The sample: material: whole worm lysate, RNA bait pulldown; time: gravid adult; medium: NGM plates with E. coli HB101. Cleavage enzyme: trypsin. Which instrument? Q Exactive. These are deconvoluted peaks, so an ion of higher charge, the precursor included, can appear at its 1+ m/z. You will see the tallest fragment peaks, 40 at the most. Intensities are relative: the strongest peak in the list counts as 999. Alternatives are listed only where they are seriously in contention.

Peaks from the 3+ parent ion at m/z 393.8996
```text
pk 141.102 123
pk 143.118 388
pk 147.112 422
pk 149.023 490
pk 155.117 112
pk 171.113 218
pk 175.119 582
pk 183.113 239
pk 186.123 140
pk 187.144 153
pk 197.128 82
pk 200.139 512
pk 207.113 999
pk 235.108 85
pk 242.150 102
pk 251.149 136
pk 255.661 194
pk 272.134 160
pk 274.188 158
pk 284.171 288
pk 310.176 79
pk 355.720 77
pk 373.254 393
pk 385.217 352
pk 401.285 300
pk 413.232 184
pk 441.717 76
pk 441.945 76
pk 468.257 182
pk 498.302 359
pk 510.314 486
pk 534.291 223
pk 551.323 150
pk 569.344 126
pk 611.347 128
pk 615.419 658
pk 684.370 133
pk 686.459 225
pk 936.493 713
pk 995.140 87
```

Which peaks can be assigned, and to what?
147.112 y1+, 498.302 b4+, 385.217 b3+, 284.171 y2+, 272.134 b2+, 551.323 b5-H2O+, 684.370 b6+, 611.347 y5+, 569.344 b5+

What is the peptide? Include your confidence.
DRLLADVIHK
Estimated confidence: 0.99
Alternative assignments: none

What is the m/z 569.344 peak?
Identity of m/z 569.344: b5+ - the first 5 residues (DRLLA), charge 1+.

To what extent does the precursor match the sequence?
Calculated m/z: 393.8997; error: -0.2 ppm.